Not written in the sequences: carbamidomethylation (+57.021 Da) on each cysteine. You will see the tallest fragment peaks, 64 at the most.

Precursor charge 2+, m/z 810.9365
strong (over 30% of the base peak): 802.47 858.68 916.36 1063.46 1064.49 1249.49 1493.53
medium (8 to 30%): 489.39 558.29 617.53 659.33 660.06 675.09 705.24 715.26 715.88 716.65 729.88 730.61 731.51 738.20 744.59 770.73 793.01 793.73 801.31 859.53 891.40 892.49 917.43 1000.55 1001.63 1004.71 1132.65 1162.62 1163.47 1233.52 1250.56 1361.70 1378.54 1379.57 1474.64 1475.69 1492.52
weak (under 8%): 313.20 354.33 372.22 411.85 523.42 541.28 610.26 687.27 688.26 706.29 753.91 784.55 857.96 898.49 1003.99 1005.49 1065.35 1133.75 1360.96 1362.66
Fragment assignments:
- b3, 372.22
- y4, 489.39
- y9-H2O²⁺, 523.42
- b5-NH3, 541.28
- b5, 558.29
- y5 or b11²⁺, 617.53
- b6-H2O, 687.27
- b6-NH3, 688.26
- b6, 705.24
- b6 M+1, 706.29
- b8, 891.40
- b8 M+1, 892.49
- y8-H2O, 898.49
- y8, 916.36
- y8 M+1, 917.43
- y9, 1063.46
- y9 M+1, 1064.49
- b10, 1132.65
- b10 M+1, 1133.75
- y10, 1162.62
- y10 M+1, 1163.47
- b11, 1233.52
- y11, 1249.49
- y11 M+1, 1250.56
- b12, 1361.70
- b12 M+1, 1362.66
- y12, 1378.54
- y12 M+1, 1379.57
- b13, 1474.64
- b13 M+1, 1475.69
- y13, 1492.52
Shortlist:
1. KNESVFGELQTQLK | 99%
Modified residues: none
Intensity explained: 52%
Cleavages seen: 11 of 13
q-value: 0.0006
Protein match: Mitochondrial outer membrane protein porin 3 (VDAC3, Q7F4F8)
Taxon: Oryza sativa
Observed mass: 1619.858 Da
Order taken from the database: G7-E8, L9-Q10

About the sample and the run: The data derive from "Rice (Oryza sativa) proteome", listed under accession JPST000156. Organism: Oryza sativa. Conditions of this sample: material: undifferentiated cultured cells; extract: tryptic digest; fraction: IEF fraction 4. The protein sample was treated with trypsin for digestion. Note that the instrument was LTQ Orbitrap. The fragment scans are low resolution (about ±0.5 m/z).